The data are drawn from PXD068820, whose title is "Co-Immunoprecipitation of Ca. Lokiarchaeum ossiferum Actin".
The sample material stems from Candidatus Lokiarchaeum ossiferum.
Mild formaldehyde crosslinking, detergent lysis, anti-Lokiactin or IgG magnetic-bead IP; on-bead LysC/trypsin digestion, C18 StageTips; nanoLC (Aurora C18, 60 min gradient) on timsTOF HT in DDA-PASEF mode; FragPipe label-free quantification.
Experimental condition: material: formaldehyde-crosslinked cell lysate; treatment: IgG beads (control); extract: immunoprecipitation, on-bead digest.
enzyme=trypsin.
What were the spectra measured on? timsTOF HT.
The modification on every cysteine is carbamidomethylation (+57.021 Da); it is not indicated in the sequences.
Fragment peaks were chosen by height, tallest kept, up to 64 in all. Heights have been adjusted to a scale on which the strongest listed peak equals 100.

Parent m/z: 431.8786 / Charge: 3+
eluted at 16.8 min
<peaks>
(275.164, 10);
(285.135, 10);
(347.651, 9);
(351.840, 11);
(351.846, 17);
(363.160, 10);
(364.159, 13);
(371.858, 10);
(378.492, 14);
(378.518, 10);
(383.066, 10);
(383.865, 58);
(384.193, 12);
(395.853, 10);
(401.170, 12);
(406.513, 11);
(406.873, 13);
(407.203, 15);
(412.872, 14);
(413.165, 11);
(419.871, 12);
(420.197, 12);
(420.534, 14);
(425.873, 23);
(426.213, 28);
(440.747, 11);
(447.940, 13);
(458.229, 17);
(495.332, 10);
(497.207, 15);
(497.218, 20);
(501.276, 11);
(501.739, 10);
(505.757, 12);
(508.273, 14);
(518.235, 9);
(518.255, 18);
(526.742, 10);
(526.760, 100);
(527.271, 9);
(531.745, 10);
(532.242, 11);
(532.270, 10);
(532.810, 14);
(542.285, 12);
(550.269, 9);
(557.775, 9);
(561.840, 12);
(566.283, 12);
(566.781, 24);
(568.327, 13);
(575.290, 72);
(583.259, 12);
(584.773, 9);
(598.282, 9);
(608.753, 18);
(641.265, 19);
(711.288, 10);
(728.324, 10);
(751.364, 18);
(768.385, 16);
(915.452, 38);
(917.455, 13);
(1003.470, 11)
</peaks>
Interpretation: GSPHFDSQYKK
Confidence in the match: 0.99
Molecular formula: C58H84N16O18 | Monoisotopic mass: 1292.6149 Da | Precursor mass error: -0.8 ppm | Explained intensity: 32% | Bond coverage: 6 of 10 | Protein: Vitamin B12 import ATP-binding protein BtuD (NEF87_002720, A0ABY6HSE9) | Observed mass: 1292.614 Da | Residues the ladder does not order: S7-K11
Explained peaks: 526.760 (y8++), 575.290 (y9++), 915.452 (y7), 425.873 (prec-H2O+++), 641.265 (b6), 751.364 (y6-NH3), 458.229 (y7++), 768.385 (y6), 412.872 (y10+++), 566.283 (y9-H2O++)